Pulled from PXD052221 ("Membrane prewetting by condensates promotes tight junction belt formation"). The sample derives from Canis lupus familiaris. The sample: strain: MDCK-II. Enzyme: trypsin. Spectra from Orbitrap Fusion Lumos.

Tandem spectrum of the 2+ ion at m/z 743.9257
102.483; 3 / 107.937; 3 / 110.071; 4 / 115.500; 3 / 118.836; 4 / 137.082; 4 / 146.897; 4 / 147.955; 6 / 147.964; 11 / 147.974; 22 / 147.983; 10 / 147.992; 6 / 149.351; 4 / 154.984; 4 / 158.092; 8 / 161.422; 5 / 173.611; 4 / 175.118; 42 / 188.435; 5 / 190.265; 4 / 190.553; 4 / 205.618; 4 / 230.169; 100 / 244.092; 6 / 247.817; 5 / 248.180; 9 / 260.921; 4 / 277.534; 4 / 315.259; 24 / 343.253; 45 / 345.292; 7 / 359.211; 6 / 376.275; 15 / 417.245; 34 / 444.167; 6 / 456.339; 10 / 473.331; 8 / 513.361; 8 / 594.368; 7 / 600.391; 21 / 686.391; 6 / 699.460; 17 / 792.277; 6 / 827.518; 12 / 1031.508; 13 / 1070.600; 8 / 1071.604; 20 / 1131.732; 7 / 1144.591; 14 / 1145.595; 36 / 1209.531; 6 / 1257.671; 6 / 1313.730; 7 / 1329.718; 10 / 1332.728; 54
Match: [+229.1629]-LLGSVQQDLER
P(correct): 0.99
Other candidates: -
Chemical formula: C61[13C]4H112N17[15N]O21
Precursor mass error: +1.0 ppm
Share of listed intensity explained: 50%
Observed mass: 1485.837 Da
Stretches of unproven order: Q7-D8, L9-E10
Ions assigned: 158.09 (y1-17), 175.12 (y1), 230.17 (whole tag), 315.26 (a1), 343.25 (b1), 417.25 (y3), 456.34 (b2), 513.36 (b3), 600.39 (b4), 699.46 (b5), 827.52 (b6), 1031.51 (y9), 1070.60 (b8), 1144.59 (y10)